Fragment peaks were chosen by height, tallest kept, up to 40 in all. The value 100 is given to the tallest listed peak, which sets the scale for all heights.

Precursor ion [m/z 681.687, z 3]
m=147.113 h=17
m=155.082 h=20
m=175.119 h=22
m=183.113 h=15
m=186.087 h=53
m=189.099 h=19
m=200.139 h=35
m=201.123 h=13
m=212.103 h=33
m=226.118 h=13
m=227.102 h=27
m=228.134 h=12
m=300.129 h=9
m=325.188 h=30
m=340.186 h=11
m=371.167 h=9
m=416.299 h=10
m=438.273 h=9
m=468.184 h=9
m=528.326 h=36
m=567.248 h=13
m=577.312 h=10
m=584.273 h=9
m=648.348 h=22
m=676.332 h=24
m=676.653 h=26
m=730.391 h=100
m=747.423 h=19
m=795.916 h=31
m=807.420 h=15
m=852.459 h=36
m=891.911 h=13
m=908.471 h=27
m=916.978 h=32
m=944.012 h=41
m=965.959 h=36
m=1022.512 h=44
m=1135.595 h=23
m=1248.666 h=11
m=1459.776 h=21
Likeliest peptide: GGGQANVPNLLNTMMELRK
Posterior probability: 99%
Other contenders: none found
Mods: none
Matched intensity: 37%
Bonds covered: 8 of 18
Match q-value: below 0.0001
From protein: Chromodomain-helicase-DNA-binding protein 7 (Chd7, A2AJK6)
Measured neutral mass: 2042.039 Da
Annotation:
y1 147.11
y3-NH3++ 200.14
b4 300.13
PNL internal 325.19
b5 371.17
y3 416.30
PNLL internal 438.27
b6-NH3 468.18
b7-NH3 567.25
b7 584.27
y12++ 730.39
y6 807.42
y8 1022.51
b12 1135.60
y12 1459.78

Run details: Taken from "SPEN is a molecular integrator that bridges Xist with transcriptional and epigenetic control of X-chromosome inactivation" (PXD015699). The sample material stems from Mus musculus. Sample conditions: material: nuclear extract; extract: GFP-trap immunoprecipitate. Enzymatic digestion was performed using trypsin. The peptide ions were fragmented by HCD; the mass spectrometer was Q Exactive HF-X.